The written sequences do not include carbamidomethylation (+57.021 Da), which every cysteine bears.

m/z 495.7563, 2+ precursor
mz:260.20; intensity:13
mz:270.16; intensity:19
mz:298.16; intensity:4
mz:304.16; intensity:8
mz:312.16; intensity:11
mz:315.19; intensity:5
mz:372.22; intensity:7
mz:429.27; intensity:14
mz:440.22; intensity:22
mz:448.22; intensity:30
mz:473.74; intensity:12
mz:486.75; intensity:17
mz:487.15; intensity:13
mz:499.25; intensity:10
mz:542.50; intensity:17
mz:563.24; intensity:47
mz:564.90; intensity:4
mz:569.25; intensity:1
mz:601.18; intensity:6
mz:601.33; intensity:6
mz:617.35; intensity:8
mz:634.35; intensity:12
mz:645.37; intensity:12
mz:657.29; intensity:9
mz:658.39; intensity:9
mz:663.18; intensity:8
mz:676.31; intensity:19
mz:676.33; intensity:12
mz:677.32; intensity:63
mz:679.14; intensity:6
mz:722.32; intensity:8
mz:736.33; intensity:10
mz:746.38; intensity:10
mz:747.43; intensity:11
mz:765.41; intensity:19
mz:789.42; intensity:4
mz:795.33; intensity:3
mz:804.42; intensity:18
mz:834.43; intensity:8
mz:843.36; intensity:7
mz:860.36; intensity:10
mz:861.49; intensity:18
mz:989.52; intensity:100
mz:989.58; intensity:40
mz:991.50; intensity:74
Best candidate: WKIDGSER
Chance of being right: 99%
Mass error: +5.0 ppm
Share of listed intensity explained: 18%
Neutral mass: 989.498 Da
Ions assigned:
298.16	b2-NH3
304.16	y2
315.19	b2
448.22	y4
486.75	precursor-H2O^2
563.24	y5
676.33	y6
804.42	y7

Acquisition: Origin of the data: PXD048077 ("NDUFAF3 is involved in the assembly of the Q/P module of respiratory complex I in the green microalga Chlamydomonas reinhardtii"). The sample under study is from Chlamydomonas reinhardtii. Experimental condition: material: purified mitochondria; extract: immunoprecipitation eluate. Protease for the digest: trypsin. Acquisition instrument: Q Exactive.